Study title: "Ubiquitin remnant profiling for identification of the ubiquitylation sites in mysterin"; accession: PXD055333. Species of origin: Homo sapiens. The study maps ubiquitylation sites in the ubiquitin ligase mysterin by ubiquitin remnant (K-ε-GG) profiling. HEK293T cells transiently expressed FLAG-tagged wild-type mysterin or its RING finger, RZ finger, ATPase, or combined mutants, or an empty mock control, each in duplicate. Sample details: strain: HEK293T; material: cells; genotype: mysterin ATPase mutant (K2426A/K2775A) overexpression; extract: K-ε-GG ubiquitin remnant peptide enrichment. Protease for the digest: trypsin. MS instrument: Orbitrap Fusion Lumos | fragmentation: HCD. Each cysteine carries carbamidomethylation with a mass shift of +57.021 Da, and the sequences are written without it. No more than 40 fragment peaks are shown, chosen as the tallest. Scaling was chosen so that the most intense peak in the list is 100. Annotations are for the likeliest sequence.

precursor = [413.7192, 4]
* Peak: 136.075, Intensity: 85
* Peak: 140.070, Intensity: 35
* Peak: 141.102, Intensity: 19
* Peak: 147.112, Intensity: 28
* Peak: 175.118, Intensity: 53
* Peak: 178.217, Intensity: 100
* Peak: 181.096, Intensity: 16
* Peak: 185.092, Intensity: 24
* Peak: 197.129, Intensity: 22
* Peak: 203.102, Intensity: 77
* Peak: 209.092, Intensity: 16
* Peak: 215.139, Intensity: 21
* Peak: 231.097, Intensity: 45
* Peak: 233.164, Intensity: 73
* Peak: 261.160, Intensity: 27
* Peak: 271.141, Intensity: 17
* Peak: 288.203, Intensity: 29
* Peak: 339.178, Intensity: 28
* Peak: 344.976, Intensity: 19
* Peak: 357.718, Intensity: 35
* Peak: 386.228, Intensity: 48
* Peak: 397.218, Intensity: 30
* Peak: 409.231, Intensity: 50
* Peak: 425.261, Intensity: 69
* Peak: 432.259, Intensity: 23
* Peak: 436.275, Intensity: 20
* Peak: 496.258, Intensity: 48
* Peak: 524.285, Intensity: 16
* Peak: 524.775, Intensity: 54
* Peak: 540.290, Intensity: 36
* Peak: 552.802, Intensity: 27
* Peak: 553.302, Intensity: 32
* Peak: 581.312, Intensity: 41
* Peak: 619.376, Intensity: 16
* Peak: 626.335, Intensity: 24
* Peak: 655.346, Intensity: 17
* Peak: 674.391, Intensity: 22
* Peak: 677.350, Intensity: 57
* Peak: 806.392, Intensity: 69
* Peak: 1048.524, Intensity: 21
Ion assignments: 175.118: y1 +R, 288.203: y2 +L, 425.261: y3 +H, 540.290: y4 +D, 677.350: y5 +H, 339.178: y5 2+, 806.392: y6 +E, 1048.524: y7 +K[GG], 524.775: y7 2+, 581.312: y8 2+ +L, 231.097: b2 +TE, 203.102: a2
Rank 1: TELFLK[GG]EHDHLR
Est. probability: 99%
PTMs: a diglycine remnant of ubiquitin on K6; Molecular formula: C73H114N22O22; Calculated mass: 1650.8478 Da; Share of listed intensity explained: 39%; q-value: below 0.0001; From protein: Golgi SNAP receptor complex member 1 (GOSR1, O95249); Location: 160-171; Taxon: Homo sapiens; Observed mass: 1650.848 Da; Order not fixed by the main ion series: T1-E2, L3-F4